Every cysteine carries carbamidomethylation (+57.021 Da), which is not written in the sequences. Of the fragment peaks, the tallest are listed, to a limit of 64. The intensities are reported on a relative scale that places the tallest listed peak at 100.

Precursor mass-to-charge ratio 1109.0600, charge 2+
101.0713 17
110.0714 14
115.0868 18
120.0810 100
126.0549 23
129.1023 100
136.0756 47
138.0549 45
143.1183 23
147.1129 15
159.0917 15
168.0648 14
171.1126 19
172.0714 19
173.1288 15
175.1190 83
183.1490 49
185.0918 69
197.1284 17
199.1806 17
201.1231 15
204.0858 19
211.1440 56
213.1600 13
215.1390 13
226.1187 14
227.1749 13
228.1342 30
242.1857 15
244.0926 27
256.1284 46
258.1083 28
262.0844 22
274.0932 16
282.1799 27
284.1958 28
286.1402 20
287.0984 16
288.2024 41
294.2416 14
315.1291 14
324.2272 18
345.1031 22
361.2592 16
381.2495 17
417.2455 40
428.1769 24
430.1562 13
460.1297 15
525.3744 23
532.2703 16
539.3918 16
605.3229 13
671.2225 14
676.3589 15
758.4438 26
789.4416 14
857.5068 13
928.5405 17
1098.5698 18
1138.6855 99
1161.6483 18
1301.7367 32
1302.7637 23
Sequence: GAAGGDGDDSLYPIAVLIDELR
How sure: fairly confident
Modifications: none | Error: +4.2 ppm | Bonds covered: 9 of 21 | Organism: Homo sapiens | Measured neutral mass: 2216.105 Da
Fragment matches: y(10) 1138.6855, y(1) 175.1190, imm. Y 136.0756, y(2) 288.2024, y(3) 417.2455, y(11) 1301.7367, internal IAV 284.1958, internal PIA 282.1799, y(6) 758.4438, internal GDGD 345.1031, y(8) 928.5405, internal PIAV 381.2495, a(2) 101.0713, internal GGDG 287.0984, y(4) 532.2703, y(7) 857.5068

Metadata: This one is from Homo sapiens. Experimental condition: strain: HUVEC (primary human umbilical vein endothelial cells); material: endothelial cells; extract: cytoplasmic protein fraction; treatment: untreated control; method: Q Exactive, data-dependent acquisition, label-free. Fragment ions were generated by HCD.